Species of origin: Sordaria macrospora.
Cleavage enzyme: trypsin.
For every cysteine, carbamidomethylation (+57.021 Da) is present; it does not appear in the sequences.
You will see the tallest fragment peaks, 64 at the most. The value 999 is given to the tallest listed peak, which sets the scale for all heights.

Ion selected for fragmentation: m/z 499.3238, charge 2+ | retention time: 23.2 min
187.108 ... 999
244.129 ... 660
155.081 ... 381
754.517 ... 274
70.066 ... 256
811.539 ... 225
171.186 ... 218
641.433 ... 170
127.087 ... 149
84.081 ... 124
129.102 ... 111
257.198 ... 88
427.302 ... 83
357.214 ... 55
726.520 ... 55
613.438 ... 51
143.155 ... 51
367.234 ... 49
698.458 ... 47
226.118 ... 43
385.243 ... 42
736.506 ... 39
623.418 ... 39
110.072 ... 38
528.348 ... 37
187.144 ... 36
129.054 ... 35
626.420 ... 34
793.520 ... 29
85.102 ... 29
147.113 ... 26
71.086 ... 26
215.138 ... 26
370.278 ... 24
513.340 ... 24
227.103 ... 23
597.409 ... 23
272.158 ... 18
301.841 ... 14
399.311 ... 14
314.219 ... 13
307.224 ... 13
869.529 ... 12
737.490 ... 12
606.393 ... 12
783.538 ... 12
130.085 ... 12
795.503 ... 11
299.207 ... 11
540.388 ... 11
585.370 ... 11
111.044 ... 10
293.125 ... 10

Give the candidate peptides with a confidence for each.
KGKLPIVDK (0.95)

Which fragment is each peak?
70.07 is imm. P, 84.08 is imm. K-17, 129.10 is y1-18, 130.09 is y1-17, 147.11 is y1, 244.13 is y2-18, 299.21 is int. GKL, 314.22 is b3, 427.30 is b4, 736.51 is b7, 795.50 is y7-17

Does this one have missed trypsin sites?
n = 2; after K1 and K3.